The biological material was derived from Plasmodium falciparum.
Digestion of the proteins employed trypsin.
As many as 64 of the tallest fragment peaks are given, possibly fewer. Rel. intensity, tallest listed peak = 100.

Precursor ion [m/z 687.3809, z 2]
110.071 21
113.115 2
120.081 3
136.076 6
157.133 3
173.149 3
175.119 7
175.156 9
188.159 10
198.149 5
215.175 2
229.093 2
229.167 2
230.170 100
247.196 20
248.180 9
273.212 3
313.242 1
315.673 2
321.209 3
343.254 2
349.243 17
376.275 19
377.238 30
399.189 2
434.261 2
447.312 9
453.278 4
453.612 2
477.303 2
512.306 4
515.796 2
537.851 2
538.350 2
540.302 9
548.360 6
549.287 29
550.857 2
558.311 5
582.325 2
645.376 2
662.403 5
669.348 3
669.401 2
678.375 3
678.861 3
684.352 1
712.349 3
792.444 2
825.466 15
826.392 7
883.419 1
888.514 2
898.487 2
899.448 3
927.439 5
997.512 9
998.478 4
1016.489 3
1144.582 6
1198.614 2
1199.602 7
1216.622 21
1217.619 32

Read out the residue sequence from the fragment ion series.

The precursor at m/z 687.3809 with charge 2+ has a neutral mass of 1372.747 Da.

Stepping through the y ions from the C-terminus, beginning from water plus a proton (19.018):
y1 376.275: +357.257 = K(+229.16)
y2 447.312: +71.037 = A
y3 548.360: +101.048 = T
y4 662.403: +114.043 = N
y5 825.466: +163.063 = Y
y7 997.512: +172.046 = a mass that would fit D + G
Delta mass, final y ion to intact peptide (MH+): 376.24 = F with the terminal +229.16

We read the b series from the N-terminus, starting from a proton (1.007):
b1 377.238: +376.231 = F with the terminal +229.16
b2 434.261: +57.023 = G
b3 549.287: +115.026 = D
b4 712.349: +163.062 = Y
b5 826.392: +114.043 = N
b6 927.439: +101.047 = T
b7 998.478: +71.039 = A
Going from the last b ion to the whole peptide (MH+ minus water): 357.27 = K(+229.16)

Peptide: [TMT6plex]-FGDYNTAK[TMT6plex] | calculated mass: 1372.739 Da.

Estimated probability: 0.99
Peak identities:
| m/z | ion |
|---|---|
| 120.081 | Imm-F |
| 136.076 | Imm-Y |
| 230.170 | cleaved tag |
| 349.243 | a1 |
| 376.275 | y1 |
| 377.238 | b1 |
| 434.261 | b2 |
| 447.312 | y2 |
| 548.360 | y3 |
| 549.287 | b3 |
| 645.376 | y4-NH3 |
| 662.403 | y4 |
| 678.375 | precursor-H2O++ |
| 678.861 | precursor-NH3++ |
| 684.352 | a4 |
| 712.349 | b4 |
| 825.466 | y5 |
| 826.392 | b5 |
| 899.448 | a6 |
| 927.439 | b6 |
| 997.512 | y7 |
| 998.478 | b7 |